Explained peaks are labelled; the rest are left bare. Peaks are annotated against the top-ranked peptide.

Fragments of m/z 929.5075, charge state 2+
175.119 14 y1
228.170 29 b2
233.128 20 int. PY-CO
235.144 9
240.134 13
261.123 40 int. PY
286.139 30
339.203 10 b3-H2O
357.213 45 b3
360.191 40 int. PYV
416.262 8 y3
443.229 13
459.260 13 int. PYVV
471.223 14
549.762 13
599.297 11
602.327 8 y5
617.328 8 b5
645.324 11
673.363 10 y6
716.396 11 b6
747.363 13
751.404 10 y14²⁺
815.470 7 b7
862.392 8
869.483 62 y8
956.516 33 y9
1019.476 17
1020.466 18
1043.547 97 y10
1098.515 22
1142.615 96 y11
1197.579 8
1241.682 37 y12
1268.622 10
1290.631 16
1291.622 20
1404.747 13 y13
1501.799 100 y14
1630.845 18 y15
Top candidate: VKEPYVVSSPVAGELQR
Assignment confidence: very strong
Theoretical neutral mass: 1856.9996 Da
Precursor mass error: +0.4 ppm
Cleavages seen: 12 of 16
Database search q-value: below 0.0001
Organism: Ruegeria pomeroyi
Order not shown by the fragments: V1-K2, P10-V11, G13-E14, L15-Q16

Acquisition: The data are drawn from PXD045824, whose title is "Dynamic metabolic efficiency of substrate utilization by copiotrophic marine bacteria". Organisms in this study: Alteromonas macleodii and Ruegeria pomeroyi DSS-3. Conditions of this sample: strain: DSS-3; material: cells; medium: glucose + acetate. Digestion protease: trypsin. The instrument was Orbitrap Fusion.